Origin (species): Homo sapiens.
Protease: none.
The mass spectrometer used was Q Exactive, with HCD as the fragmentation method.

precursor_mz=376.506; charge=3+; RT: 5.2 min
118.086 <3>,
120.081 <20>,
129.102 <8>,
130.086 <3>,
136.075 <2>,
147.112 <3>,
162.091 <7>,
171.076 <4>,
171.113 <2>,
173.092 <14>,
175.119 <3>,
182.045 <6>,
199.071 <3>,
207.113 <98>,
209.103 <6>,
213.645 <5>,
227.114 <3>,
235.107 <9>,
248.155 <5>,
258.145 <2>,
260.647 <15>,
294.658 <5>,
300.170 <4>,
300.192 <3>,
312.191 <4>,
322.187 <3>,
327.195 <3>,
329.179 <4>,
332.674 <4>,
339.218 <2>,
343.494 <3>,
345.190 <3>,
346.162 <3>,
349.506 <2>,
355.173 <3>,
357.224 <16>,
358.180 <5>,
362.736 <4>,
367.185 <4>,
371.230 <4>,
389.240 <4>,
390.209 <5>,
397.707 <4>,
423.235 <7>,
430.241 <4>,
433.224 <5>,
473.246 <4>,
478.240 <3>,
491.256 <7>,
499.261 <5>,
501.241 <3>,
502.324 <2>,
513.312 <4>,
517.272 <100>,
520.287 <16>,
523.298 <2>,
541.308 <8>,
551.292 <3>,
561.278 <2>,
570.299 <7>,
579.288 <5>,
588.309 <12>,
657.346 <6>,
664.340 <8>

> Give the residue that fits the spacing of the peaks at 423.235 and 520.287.
The separation is 97.052, consistent with proline (P) at residue mass 97.053.

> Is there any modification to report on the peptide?
Yes, as follows: oxidation on M2.

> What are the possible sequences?
DM[+15.9949]AHHPTFR
Confidence in the match: confident, 99%
Lower-ranked matches: none

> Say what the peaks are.
y1 (175.119); y2 (322.187); y3 (423.235); y4 (520.287); y4²⁺ (260.647); y5 (657.346); y5²⁺ (329.179); y6²⁺ (397.707); y7²⁺ (433.224); b2-CH4SO (199.071); precursor-CH4SO³⁺ (355.173); imm F (120.081)